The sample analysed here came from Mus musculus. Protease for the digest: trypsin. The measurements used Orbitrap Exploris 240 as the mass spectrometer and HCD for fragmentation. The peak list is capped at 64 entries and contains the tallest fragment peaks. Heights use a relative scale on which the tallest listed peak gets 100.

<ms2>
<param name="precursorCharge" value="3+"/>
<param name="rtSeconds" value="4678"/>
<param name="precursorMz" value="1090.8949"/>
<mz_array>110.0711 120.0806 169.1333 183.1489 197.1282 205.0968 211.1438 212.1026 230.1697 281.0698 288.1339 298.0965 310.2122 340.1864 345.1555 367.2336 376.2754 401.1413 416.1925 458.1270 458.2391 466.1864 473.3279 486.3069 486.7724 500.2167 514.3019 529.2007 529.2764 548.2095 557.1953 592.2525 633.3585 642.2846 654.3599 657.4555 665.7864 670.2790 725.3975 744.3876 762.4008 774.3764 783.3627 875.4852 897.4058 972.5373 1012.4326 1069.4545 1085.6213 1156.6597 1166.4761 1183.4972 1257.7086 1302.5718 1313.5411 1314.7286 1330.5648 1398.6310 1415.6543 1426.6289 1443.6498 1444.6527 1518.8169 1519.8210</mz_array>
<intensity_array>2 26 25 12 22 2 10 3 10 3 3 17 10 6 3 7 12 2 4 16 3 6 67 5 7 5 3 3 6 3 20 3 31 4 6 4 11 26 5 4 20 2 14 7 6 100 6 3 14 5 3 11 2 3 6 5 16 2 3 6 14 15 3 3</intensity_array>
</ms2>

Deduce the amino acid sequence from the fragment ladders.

Precursor record: m/z 1090.8949 | charge 3+ | neutral mass 3269.663 Da.

With water plus a proton (19.018) as the starting point, the y ladder from the C-terminus reads:
y1 376.2754: +357.2576 = K(+229.16)
y2 473.3279: +97.0525 = P
y3 633.3585: +160.0306 = C(+57.02)
y4 762.4008: +129.0423 = E
y5 875.4852: +113.0844 = L/I
y6 972.5373: +97.0521 = P
y7 1085.6213: +113.0840 = L/I
y8 1156.6597: +71.0384 = A
y9 1257.7086: +101.0489 = T
y10 1314.7286: +57.0200 = G
y12 1518.8169: +204.0883 = a gap that could be F + G
Subtracting the last y ion from MH+: 1751.85 = unidentified residues

The b ions, taken from the N-terminus, build up from a proton (1.007):
b2 298.0965: +297.0892 = a gap that could be C(+57.02) + H
b3 458.1270: +160.0305 = C(+57.02)
b4 557.1953: +99.0683 = V
b5 670.2790: +113.0837 = L/I
b6 783.3627: +113.0837 = L/I
b7 897.4058: +114.0431 = N
b8 1012.4326: +115.0268 = D
b9 1069.4545: +57.0219 = G
b10 1183.4972: +114.0427 = N
b11 1330.5648: +147.0676 = F
b12 1443.6498: +113.0850 = L/I

Joining the ladders at b 1443.6498 and y 1518.8169: 309.21 = unidentified residues

So far the sequence reads [gap 297.0892]C(+57.02)VLLNDGNFL[gap 309.21][gap 204.0883]GTALPLEC(+57.02)PK(+229.16), with masses in place of the unread parts. I and L are not distinguished.

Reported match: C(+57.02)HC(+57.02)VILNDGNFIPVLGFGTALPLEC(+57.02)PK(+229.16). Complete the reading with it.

- C(+57.02)H: calculated 297.090, observed 297.0892
- PVL: calculated 309.205, observed 309.21
- GF: calculated 204.090, observed 204.0883
The whole peptide comes to 3269.660 Da, against 3269.663 measured.

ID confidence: 99%
Fragment assignments: y6 = 972.5373; y2 = 473.3279; y3 = 633.3585; F immonium = 120.0806; b5 = 670.2790; internal PV-CO = 169.1333; internal PV = 197.1282; b4 = 557.1953; y4 = 762.4008; b2 = 298.0965; b3 = 458.1270; b11 = 1330.5648; b12 M+1 = 1444.6527; b12 = 1443.6498; b6 = 783.3627; y7 = 1085.6213; internal IP-CO = 183.1489; y1 = 376.2754; b10 = 1183.4972; b11++ = 665.7864; tag ion = 230.1697; internal IPV = 310.2122; internal IP = 211.1438; y5 = 875.4852; internal PVLG = 367.2336; y6++ = 486.7724; b11-NH3 = 1313.5411; internal PLE = 340.1864; b8 = 1012.4326; b7 = 897.4058; b12-NH3 = 1426.6289; y8 = 1156.6597; y10 = 1314.7286; internal PLEC(+57.02) = 500.2167; y4-H2O = 744.3876; a5 = 642.2846; a11 = 1302.5718; b9 = 1069.4545; b10-NH3 = 1166.4761; y12 M+1 = 1519.8210; y12 = 1518.8169; b10++ = 592.2525; internal PVLGF = 514.3019; a4 = 529.2007; a12 = 1415.6543; internal NDGN = 401.1413; y9 = 1257.7086; H immonium = 110.0711; internal GF = 205.0968